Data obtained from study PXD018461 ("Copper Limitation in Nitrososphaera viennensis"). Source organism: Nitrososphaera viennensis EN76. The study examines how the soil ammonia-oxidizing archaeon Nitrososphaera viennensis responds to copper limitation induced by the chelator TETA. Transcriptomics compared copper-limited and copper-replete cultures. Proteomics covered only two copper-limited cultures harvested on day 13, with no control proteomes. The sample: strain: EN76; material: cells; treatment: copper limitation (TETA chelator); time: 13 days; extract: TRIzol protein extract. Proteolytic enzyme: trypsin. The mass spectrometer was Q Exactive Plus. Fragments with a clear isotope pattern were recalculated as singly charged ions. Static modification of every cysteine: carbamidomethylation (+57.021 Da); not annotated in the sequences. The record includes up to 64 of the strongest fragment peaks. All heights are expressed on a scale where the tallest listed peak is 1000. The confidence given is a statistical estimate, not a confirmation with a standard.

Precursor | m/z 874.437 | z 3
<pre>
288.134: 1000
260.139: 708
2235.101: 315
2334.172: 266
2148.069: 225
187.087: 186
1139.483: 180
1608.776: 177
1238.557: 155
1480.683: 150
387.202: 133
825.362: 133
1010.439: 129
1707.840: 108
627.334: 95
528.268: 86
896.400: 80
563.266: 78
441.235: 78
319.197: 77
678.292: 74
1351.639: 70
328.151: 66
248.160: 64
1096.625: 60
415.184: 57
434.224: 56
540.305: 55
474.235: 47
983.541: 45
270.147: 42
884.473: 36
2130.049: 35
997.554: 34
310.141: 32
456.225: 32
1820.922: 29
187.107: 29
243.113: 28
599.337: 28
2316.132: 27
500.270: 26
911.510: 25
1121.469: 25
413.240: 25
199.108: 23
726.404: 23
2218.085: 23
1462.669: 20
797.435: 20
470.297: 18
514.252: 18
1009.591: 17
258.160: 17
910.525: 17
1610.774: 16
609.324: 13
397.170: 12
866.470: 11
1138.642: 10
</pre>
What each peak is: int. VS at 187.107 | int. PT at 199.108 | y2 at 248.160 | a2 at 260.139 | b2 at 288.134 | int. PTE-H2O at 310.141 | y3 at 319.197 | int. PTE at 328.151 | b3 at 387.202 | int. SPTE at 415.184 | y4 at 434.224 | int. PTEI at 441.235 | b4-H2O at 456.225 | int. EIVK at 470.297 | b4 at 474.235 | int. PTEIV at 540.305 | y5 at 563.266 | y6 at 678.292 | b14-H2O^2 at 797.435 | y7 at 825.362 | y8 at 896.400 | y9 at 1010.439 | y10-H2O at 1121.469 | y10 at 1139.483 | y11 at 1238.557 | y12 at 1351.639 | y13-H2O at 1462.669 | y13 at 1480.683 | y14 at 1608.776 | y15 at 1707.840 | y16 at 1820.922 | y19-H2O at 2130.049 | y19 at 2148.069 | y20-NH3 at 2218.085 | y20 at 2235.101 | y21 at 2334.172
Hits:
#1 TWVSPTEIVKELVENAFDEDATK: confident
Mods: none | Calculated monoisotopic mass: 2620.2908 Da | Intensity explained: 84% | Bond coverage: 18 of 22 | Species: Nitrososphaera viennensis | Stretches of unproven order: T1-W2, P5-E7, T22-K23